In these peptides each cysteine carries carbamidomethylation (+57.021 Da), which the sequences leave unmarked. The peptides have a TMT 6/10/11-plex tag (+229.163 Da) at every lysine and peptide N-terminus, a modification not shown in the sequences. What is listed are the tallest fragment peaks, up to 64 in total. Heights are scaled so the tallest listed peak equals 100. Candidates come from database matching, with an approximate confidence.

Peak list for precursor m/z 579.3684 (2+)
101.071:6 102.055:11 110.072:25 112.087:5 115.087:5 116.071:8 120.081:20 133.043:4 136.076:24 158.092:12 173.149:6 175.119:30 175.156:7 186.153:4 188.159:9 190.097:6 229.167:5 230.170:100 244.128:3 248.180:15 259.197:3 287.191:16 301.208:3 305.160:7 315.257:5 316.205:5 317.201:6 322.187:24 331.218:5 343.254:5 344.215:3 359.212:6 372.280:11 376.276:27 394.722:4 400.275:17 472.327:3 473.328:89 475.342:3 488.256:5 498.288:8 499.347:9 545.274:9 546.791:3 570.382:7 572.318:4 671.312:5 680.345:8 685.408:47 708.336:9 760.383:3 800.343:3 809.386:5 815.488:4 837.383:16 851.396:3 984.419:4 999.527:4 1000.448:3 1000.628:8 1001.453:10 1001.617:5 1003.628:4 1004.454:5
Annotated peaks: whole tag (230.17) | y2 (473.33) | b5 (685.41) | y1 (376.28) | b2 (400.28) | b1 (287.19) | a2 (372.28) | b3 (499.35) | b4 (570.38) | a1 (259.20)
Sequence: GIVADPK
Match confidence: high
Molecular formula: C47[13C]8H94N10[15N]2O14; Calculated monoisotopic mass: 1156.7222 Da; Explained intensity: 44%; Bonds covered: 6 of 6; Cleavage: one end was not made by the enzyme

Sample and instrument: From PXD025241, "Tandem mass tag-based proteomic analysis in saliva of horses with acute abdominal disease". Material from Equus caballus was analysed. Sample conditions: material: saliva; mixed conditions: acute abdominal disease and healthy horses with pooled internal standard. The enzyme used for digestion was trypsin. Run on Q Exactive Plus.